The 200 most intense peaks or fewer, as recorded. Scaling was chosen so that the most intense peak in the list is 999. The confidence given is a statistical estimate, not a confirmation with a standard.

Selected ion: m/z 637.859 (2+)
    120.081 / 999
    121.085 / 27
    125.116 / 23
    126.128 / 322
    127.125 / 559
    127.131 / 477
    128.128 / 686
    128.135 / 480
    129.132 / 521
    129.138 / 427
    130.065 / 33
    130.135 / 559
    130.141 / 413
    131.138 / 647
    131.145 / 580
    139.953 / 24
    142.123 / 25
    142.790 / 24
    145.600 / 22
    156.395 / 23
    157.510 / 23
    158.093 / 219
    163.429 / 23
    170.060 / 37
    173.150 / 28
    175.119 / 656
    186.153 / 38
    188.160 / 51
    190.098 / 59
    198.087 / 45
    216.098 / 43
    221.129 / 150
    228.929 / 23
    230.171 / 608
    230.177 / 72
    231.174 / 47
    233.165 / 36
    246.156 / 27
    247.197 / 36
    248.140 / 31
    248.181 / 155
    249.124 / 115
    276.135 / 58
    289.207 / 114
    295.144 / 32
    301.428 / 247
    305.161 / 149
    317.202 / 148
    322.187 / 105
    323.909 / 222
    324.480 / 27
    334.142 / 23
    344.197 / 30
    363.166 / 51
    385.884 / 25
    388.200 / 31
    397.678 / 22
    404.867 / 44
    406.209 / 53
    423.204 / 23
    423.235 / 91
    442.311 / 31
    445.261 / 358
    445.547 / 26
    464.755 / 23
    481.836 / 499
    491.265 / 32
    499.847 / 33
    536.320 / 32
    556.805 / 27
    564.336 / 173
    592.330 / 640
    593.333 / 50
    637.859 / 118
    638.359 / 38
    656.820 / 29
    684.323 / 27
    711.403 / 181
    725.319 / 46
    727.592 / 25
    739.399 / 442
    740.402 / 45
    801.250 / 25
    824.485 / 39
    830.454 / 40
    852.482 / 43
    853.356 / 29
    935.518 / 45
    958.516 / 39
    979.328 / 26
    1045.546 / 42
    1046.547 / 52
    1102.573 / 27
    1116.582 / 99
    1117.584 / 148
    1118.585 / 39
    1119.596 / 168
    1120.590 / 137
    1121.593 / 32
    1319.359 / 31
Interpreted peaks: y1 (175.119) | y2 (322.187) | y3 (423.235) | y4 (536.320) | y6 (830.454) | y7 (958.516) | b1 (317.202) | b2 (445.261) | b3 (592.330) | b4 (739.399) | b5 (852.482) | y1-NH3 (158.093) | y2-NH3 (305.161) | y3-NH3 (406.209) | b6-H2O (935.518) | a1 (289.207) | a3 (564.336) | a4 (711.403) | a5 (824.485) | p++ (637.859) | internal-TF-CO (221.129) | internal-QF-CO (248.140) | internal-TF (249.124) | internal-QF (276.135) | internal-FF (295.144) | internal-QFF (423.204) | imm. F (120.081) | whole tag (230.171) | reporter ion (126.128) | reporter ion (127.125) | reporter ion (127.131) | reporter ion (128.128) | reporter ion (128.135) | reporter ion (129.132) | reporter ion (129.138) | reporter ion (130.135) | reporter ion (130.141) | reporter ion (131.138) | reporter ion (131.145) | imm. F M+1 (121.085) | whole tag M+1 (231.174) | b3 M+1 (593.333) | p++ M+1 (638.359) | b4 M+1 (740.402)
Peptide call: [+229.1629]-SQFFITFR (0.99)
Elemental formula: C59[13C]4H92N13[15N]O14
Theoretical neutral mass: 1273.7022 Da
Share of listed intensity explained: 78%
Bonds covered: 7 of 7
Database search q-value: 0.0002
Organism: Mus musculus

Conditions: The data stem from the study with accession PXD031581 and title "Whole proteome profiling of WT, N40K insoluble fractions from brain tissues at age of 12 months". Organism: Mus musculus. Sample details: run type: fraction series; material: hippocampus; time: 12 months of age; extract: RIPA-insoluble fraction (8 M urea, 2% SDS); tmt mix: wild type and N40K transgenic; fraction: 35. Digestion of the proteins employed trypsin. The instrument was Q Exactive HF, and the fragmentation method was HCD.